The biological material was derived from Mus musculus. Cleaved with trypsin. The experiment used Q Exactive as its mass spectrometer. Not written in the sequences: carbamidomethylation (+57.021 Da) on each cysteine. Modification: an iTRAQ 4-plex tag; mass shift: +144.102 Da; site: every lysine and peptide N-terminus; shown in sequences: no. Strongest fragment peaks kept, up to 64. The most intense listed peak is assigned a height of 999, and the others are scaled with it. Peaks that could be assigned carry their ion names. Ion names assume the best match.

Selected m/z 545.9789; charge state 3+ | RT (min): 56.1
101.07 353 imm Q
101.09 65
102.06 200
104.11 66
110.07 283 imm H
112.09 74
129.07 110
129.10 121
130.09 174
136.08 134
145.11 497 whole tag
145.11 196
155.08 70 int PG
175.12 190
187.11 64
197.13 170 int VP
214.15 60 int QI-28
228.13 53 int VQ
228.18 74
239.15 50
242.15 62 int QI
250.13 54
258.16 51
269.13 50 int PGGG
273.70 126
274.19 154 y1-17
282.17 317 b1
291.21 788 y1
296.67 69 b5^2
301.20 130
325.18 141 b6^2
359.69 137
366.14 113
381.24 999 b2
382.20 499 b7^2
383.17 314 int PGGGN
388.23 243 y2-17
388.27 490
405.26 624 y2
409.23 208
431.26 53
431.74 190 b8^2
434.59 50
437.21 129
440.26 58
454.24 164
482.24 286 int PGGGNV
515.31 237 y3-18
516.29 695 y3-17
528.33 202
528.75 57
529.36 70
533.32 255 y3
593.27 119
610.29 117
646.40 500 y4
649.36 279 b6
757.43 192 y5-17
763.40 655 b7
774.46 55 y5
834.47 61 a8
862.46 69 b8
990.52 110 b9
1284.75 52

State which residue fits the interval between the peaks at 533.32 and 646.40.
Observed difference: 113.08. Matching residue: leucine or isoleucine (L/I). Residue mass: 113.08.

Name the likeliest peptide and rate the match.
HVPGGGNVQIQNK, very high, 99%

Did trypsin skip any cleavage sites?
The peptide contains none.

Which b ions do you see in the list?
b1, b2, b5, b6, b7, b8 and b9.